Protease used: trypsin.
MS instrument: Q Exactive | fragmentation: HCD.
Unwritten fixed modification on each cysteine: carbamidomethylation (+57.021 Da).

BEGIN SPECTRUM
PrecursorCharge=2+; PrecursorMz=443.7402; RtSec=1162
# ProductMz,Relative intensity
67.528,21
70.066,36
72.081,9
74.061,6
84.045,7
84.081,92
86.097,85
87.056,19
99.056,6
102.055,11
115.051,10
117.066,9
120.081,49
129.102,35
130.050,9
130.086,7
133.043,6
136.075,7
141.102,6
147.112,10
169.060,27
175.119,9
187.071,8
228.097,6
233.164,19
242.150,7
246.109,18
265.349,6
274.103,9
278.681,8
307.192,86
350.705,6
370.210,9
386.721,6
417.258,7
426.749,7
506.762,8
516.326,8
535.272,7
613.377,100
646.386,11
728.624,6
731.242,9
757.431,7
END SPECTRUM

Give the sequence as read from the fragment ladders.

The 2+ precursor ion, m/z 443.7402, has neutral mass 885.466 Da.

The y series goes from the C-terminus, and its starting value is water plus a proton (19.018):
y1 175.119: +156.101 = R
y(n) 417.258: +242.139 = a gap consistent with E + L/I, or K + N
y(n) 516.326: +99.068 = V
y(n) 613.377: +97.051 = P
y(n) 757.431: +144.054 = a gap consistent with G + S
From the last y ion to the intact peptide (MH+): 129.04 = tentatively E

b ladder from the N-terminus, baseline proton = 1.007:
b1 130.050: +129.043 = tentatively E
b2 187.071: +57.021 = G
b3 274.103: +87.032 = S

Putting the steps together: (129.043 Da)GSPV(242.139 Da)R. This is not a full sequence.

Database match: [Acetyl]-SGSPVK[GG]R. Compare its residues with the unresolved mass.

129.043 Da is [Acetyl]-S, whose residues add up to 129.043.
242.139 Da is K[GG], whose residues add up to 242.138.
Its calculated mass is 885.467 Da, and the precursor gives 885.466.

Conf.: 99%
Fragment matches: 613.377 y4 | 307.192 y4^2 | 70.066 P immonium | 169.060 b2-H2O | 246.109 a3 | 102.055 a1 | 72.081 V immonium | 370.210 y6-H2O^2 | 130.050 b1 | 175.119 y1 | 274.103 b3 | 516.326 y3 | 187.071 b2 | 757.431 y6 | 417.258 y2 | 350.705 y5^2